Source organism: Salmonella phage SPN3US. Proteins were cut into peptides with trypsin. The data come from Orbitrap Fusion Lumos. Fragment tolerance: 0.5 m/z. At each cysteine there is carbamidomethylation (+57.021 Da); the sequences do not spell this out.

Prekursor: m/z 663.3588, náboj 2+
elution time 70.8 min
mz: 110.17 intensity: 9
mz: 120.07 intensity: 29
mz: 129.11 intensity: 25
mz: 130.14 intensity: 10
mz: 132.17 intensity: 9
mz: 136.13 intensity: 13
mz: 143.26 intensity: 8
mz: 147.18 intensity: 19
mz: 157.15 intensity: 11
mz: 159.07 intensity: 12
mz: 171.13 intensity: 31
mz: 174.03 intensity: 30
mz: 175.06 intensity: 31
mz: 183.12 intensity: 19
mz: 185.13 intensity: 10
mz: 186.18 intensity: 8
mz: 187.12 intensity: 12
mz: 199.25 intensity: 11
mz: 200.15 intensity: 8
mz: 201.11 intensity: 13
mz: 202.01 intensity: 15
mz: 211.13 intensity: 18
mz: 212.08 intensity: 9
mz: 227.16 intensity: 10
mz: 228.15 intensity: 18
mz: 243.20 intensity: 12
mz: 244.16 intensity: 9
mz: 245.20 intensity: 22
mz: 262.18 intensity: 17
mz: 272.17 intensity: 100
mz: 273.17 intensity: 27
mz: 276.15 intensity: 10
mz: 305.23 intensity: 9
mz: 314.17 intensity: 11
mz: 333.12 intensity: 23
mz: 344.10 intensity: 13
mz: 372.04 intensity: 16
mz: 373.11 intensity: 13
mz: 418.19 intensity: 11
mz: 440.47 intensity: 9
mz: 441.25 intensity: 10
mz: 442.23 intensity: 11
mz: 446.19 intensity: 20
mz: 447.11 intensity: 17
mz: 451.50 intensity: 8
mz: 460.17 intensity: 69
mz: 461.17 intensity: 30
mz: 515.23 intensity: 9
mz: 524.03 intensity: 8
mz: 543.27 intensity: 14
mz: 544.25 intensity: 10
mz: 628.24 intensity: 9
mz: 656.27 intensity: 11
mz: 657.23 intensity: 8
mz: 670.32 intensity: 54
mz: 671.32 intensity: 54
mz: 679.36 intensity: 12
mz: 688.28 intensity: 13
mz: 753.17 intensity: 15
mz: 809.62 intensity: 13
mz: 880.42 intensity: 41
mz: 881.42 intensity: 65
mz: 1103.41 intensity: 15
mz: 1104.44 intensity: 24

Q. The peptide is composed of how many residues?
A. The peptide is 12 residues long.

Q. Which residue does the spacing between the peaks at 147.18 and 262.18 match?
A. The gap equals 115.00 and corresponds to aspartate (D), which has a residue mass of 115.03.

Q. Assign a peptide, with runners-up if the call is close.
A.
1) LGGW[Dioxidation]PLPLPTDK: 0.90

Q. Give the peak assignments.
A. [(147.18, "y1"), (262.18, "y2"), (460.17, "y4"), (670.32, "y6"), (880.42, "y8"), (171.13, "b2"), (228.15, "b3"), (446.19, "b4"), (543.27, "b5"), (656.27, "b6"), (129.11, "y1-H2O"), (245.20, "y2-NH3"), (442.23, "y4-H2O"), (143.26, "a2"), (418.19, "a4"), (515.23, "a5")]

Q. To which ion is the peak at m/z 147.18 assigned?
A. That's y1 at m/z 147.18, in other words the last residue (K), charge 1+.

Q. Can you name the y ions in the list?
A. y1, y2, y4, y6 and y8.

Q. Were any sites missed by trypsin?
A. Missed sites: 0.